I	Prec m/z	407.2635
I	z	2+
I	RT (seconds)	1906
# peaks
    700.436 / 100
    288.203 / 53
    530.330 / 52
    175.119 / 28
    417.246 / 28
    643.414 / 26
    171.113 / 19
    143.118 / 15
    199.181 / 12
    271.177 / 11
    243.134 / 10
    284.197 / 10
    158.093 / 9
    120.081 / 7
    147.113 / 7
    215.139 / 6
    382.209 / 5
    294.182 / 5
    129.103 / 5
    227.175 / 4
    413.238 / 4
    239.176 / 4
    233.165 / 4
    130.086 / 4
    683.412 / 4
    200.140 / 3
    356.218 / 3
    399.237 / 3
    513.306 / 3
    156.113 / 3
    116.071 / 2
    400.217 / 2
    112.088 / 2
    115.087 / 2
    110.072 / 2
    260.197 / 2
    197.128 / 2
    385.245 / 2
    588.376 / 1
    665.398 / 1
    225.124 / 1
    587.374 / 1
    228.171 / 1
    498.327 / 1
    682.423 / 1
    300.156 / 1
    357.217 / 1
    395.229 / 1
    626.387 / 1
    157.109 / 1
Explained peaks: 700.436: y6 | 288.203: y2 | 530.330: y4 | 175.119: y1 | 417.246: y3 | 643.414: y5 | 171.113: b2 | 143.118: a2 | 199.181: int LL-CO | 271.177: y2-NH3 | 243.134: int LE | 284.197: b3 | 158.093: y1-NH3 | 215.139: int LE-CO | 227.175: int LL | 413.238: int GLLE | 683.412: y6-NH3 | 356.218: int LLE | 399.237: y3-H2O | 513.306: y4-NH3 | 400.217: y3-NH3 | 112.088: imm. R-NH3 | 225.124: int LE-H2O | 682.423: y6-H2O | 626.387: y5-NH3 | 157.109: y1-H2O
Sequence: LGLLELR (0.99)
Formula: C37H68N10O10
Error: +0.6 ppm
Intensity explained: 86%
Bonds covered: 6 of 6
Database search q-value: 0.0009
Neutral mass: 812.512 Da

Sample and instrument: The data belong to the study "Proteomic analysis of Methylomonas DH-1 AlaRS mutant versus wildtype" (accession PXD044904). In terms of species, the sample is from Methylomonas sp. Recorded for this sample: strain: DH-1; material: cells; medium: nitrate mineral salts medium with 20% methane. The protease here was trypsin. Instrument used: Q Exactive Plus. Fragmentation used: HCD.